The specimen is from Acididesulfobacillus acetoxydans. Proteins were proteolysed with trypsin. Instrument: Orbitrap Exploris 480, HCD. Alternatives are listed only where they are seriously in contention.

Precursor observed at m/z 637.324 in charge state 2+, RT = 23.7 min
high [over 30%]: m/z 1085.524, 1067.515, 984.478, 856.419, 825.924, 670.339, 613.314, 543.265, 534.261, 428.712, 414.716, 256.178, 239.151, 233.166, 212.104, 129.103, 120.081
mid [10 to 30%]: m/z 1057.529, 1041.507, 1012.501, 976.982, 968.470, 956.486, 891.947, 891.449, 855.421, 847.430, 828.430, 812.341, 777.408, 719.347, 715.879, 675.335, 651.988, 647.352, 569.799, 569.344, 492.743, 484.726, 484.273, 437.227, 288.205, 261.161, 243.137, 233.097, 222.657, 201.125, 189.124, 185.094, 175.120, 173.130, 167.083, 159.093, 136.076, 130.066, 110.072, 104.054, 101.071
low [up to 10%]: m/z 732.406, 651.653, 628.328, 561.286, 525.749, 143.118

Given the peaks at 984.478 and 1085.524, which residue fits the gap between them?
The spacing comes out at 101.046. That corresponds to threonine (T), residue mass 101.048.

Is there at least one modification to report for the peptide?
None to report.

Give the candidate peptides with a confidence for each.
{"VRPMEGWQTVA": "near certain, 99%"}

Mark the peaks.
imm Q 101.071; imm M 104.054; imm W 159.093; internal-TV-CO 173.130; y2 189.124; internal-TV 201.125; b2-NH3 239.151; b2 256.178; b7²⁺ 428.712; b4 484.273; b8²⁺ 492.743; b9-H2O²⁺ 534.261; b9²⁺ 543.265; b5 613.314; b6 670.339; b7 856.419; a8 956.486; b8 984.478; a9 1057.529; b9-H2O 1067.515; b9 1085.524

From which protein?
nitrate reductase (quinone) (DEACI_1355, A0A8S0WF62), residues 573 to 583.

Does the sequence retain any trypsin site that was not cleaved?
No missed cleavages.

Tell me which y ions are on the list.
y2.